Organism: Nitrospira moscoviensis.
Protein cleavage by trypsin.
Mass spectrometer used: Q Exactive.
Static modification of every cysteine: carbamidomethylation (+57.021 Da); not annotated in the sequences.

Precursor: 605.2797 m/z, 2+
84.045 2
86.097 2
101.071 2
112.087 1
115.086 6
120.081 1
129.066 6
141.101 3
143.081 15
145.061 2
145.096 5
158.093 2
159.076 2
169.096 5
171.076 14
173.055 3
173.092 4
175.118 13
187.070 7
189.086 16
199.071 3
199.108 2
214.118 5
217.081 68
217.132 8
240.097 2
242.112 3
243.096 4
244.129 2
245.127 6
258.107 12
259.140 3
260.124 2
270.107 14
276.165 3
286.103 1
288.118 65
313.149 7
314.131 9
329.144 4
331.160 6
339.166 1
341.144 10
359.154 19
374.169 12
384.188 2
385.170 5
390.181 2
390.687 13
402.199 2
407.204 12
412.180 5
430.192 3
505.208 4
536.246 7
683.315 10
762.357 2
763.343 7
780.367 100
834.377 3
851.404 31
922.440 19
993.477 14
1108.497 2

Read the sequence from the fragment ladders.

For the precursor at m/z 605.2797 in charge state 2+, the neutral mass is 1208.545 Da.

y-ion series, C-terminus onward, starting at 19.018 (water plus a proton):
y1 175.118: +156.100 = R
y2 276.165: +101.047 = T
y3 407.204: +131.039 = M
y4 536.246: +129.042 = E
y5 683.315: +147.069 = F
y6 780.367: +97.052 = P
y7 851.404: +71.037 = A
y8 922.440: +71.036 = A
y9 993.477: +71.037 = A
y10 1108.497: +115.020 = D
The gap from the last y ion to the whole peptide (MH+) is 101.06, which corresponds to T

b ions read from the N-terminal end; the starting point is a proton (1.007):
b2 217.081: +216.074 = a gap consistent with D + T, or E + S
b3 288.118: +71.037 = A
b4 359.154: +71.036 = A
b5 430.192: +71.038 = A

Answer: the peptide is TDAAAPFEMTR, with calculated mass 1208.550 Da.

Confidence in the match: 0.99
Labelled peaks: 84.05 (E-H2O immonium) | 112.09 (R-NH3 immonium) | 115.09 (int(AA-CO)) | 120.08 (F immonium) | 141.10 (int(AP-CO)) | 143.08 (int(AA)) | 158.09 (y1-NH3) | 159.08 (int(DA-CO)) | 169.10 (int(AP)) | 175.12 (y1) | 187.07 (int(DA)) | 189.09 (a2) | 199.07 (b2-H2O) | 214.12 (int(AAA)) | 217.08 (b2) | 217.13 (int(PF-CO)) | 245.13 (int(PF)) | 258.11 (int(DAA)) | 259.14 (y2-NH3) | 260.12 (a3) | 270.11 (b3-H2O) | 276.17 (y2) | 288.12 (b3) | 329.14 (int(DAAA)) | 331.16 (a4) | 341.14 (b4-H2O) | 359.15 (b4) | 374.17 (int(PFE)) | 390.18 (y3-NH3) | 390.69 (y6++) | 402.20 (a5) | 407.20 (y3) | 412.18 (b5-H2O) | 430.19 (b5) | 505.21 (int(PFEM)) | 536.25 (y4) | 683.32 (y5) | 762.36 (y6-H2O) | 763.34 (y6-NH3) | 780.37 (y6) | 834.38 (y7-NH3) | 851.40 (y7) | 922.44 (y8) | 993.48 (y9) | 1108.50 (y10)